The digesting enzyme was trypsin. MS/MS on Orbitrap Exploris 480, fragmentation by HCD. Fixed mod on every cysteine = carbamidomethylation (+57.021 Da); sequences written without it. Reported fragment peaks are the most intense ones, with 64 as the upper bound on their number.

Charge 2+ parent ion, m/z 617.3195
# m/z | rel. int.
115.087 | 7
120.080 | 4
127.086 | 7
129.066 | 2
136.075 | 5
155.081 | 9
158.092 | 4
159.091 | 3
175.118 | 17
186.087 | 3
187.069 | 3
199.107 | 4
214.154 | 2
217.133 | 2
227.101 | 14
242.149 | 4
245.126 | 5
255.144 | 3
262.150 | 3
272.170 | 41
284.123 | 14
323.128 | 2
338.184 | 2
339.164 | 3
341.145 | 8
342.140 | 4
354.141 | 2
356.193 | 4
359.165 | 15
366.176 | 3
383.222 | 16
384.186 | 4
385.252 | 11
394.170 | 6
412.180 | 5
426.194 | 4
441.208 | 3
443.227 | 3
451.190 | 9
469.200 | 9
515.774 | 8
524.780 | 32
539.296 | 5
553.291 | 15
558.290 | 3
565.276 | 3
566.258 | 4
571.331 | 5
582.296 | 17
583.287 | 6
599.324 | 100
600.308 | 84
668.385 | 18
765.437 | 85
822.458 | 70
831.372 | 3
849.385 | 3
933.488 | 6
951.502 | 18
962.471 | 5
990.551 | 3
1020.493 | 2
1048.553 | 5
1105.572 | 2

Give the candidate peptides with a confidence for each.
  AGGPEGPPWLPR: very high

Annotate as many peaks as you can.
internal-GP-CO at 127.086, b2 at 129.066, internal-GP at 155.081, a3 at 158.092, immonium W at 159.091, y1 at 175.118, b3 at 186.087, internal-EG at 187.069, internal-PE-CO at 199.107, internal-PE at 227.101, y2-NH3 at 255.144, y2 at 272.170, internal-GPE at 284.123, internal-GGPE at 341.145, y6(2+) at 383.222, a5 at 384.186, y3 at 385.252, b5-H2O at 394.170, b5 at 412.180, a6 at 441.208, b6-H2O at 451.190, b6 at 469.200, y9-H2O(2+) at 515.774, y9(2+) at 524.780, y10(2+) at 553.291, b7 at 566.258, y4 at 571.331, y5 at 668.385, y6 at 765.437, y7 at 822.458, b9-H2O at 831.372, b9 at 849.385, y8-H2O at 933.488, y8 at 951.502, b10 at 962.471, y9 at 1048.553, y10 at 1105.572

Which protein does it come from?
Tubulin--tyrosine ligase-like protein 12 (TTLL12, Q14166), residues 378 to 389.

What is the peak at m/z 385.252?
m/z 385.252 is due to y3, that is, the last 3 residues (LPR), charge 1+.

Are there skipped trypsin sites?
Zero.

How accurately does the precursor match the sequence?
Taking 617.3224 as the calculated m/z, the error equals -4.7 ppm.